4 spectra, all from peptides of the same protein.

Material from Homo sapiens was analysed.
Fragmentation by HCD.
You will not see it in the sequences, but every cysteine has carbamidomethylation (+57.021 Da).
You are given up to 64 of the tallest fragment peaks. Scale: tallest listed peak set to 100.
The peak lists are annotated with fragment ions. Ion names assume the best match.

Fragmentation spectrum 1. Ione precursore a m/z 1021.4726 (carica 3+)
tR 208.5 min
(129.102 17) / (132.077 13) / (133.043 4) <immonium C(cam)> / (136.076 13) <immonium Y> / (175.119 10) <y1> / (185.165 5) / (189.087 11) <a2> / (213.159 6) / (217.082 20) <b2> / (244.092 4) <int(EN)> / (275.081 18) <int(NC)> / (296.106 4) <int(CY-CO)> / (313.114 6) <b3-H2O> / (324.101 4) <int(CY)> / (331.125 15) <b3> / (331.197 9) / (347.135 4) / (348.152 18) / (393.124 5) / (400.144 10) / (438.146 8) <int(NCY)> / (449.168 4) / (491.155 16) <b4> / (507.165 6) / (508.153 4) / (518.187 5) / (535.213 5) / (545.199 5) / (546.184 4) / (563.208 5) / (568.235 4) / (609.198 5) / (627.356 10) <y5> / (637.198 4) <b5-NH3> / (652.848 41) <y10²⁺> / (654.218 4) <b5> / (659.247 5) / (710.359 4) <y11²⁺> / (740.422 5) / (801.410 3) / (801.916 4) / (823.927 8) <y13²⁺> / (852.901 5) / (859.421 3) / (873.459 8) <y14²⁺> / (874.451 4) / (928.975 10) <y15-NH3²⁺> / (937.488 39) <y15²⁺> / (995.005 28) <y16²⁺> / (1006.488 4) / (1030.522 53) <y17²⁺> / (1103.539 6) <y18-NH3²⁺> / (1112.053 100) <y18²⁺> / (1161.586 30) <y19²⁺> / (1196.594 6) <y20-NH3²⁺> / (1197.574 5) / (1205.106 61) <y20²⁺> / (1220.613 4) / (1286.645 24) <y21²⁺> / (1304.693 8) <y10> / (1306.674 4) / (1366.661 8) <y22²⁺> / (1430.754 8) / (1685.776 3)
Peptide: SENCYSVYADQVNIDYLMNRPQNLR 0.99

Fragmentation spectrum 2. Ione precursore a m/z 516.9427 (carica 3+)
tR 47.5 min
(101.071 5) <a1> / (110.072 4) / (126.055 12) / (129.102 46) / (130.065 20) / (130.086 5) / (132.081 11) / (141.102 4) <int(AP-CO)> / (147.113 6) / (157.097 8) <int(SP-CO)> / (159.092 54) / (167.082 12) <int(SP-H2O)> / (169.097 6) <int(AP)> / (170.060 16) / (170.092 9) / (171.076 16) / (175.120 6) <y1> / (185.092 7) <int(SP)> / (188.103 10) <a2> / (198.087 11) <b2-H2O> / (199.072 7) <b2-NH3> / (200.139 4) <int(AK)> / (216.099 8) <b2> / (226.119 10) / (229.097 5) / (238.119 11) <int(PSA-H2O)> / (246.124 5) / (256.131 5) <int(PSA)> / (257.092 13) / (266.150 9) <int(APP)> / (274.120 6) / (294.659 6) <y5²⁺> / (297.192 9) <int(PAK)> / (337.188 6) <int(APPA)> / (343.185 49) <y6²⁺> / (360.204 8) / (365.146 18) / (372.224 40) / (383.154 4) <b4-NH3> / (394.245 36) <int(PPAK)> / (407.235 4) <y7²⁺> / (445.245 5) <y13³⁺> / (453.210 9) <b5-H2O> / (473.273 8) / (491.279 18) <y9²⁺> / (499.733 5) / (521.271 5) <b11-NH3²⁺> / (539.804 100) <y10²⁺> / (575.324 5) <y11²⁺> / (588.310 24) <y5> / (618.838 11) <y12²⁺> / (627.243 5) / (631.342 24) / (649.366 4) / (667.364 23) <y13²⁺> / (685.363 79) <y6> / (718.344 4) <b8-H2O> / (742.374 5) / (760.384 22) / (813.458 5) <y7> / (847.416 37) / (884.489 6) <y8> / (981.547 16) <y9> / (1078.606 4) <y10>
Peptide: QSPSAPPAKPPSTQR 0.99
Likely interfering peptide: WSEGTTPQK, 2+, precursor 517.25. Ions: y1 147.113, b2 274.120, y3 372.224, y4 473.273, y6 631.342, y7 760.384, y8 847.416

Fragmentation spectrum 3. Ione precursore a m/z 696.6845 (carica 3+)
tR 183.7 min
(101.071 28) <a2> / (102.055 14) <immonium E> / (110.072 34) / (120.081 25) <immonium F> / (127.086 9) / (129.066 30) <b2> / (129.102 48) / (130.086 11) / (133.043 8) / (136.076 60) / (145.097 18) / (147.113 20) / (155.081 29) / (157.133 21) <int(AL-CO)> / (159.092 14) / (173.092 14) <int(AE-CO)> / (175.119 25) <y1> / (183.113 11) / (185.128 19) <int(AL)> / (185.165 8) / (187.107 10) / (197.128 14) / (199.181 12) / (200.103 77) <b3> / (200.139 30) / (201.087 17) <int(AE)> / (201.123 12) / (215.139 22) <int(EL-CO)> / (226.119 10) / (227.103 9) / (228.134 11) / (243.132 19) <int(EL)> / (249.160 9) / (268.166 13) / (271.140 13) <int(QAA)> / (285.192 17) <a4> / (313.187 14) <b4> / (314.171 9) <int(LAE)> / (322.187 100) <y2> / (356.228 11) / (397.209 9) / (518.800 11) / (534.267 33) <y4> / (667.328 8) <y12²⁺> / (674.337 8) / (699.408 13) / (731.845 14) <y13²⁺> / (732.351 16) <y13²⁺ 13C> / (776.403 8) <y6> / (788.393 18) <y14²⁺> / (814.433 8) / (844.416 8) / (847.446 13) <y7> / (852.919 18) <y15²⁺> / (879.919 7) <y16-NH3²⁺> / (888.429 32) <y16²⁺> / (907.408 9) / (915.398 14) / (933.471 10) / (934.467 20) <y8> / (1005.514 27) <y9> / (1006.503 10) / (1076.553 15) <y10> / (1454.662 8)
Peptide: GAALAELEEQAASANKPN(+0.98)FR 0.99

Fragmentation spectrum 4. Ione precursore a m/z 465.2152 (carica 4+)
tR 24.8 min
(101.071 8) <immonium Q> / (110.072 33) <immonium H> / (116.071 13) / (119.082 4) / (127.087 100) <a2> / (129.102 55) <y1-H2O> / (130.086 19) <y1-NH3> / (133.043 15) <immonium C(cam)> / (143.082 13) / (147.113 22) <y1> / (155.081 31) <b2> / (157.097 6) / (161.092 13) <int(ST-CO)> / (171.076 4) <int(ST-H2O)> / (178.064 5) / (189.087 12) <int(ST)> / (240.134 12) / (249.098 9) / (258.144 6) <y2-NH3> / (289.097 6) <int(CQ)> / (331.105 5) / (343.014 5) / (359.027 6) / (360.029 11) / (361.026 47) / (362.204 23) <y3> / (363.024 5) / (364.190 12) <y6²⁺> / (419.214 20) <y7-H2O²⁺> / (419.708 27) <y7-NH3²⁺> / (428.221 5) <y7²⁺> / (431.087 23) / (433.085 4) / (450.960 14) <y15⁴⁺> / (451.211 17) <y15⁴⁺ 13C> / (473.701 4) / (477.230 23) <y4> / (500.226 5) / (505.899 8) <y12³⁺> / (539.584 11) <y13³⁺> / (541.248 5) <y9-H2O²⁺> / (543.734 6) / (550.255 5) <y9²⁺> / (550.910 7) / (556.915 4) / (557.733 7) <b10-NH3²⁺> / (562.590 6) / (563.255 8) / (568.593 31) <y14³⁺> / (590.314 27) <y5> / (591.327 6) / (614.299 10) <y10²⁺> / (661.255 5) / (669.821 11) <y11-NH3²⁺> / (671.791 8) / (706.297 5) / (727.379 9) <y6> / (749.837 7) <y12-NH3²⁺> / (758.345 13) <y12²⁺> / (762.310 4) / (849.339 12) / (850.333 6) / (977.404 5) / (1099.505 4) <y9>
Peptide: GPSTCQKEN(+0.98)QHLDSQK 0.90 / GPSTCQKENQ(+0.98)HLDSQK 0.10
The peaks do not settle the modification site.

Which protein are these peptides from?
A-kinase anchor protein 4 (AKAP4, Q5JQC9).

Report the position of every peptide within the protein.
SENCYSVYADQVNIDYLMNRPQNLR (152-176), QSPSAPPAKPPSTQR (189-203), GPSTCQKENQHLDSQK (608-623), GAALAELEEQAASANKPNFR (718-737).

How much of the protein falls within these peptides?
Covered residues: 76/854 (9%).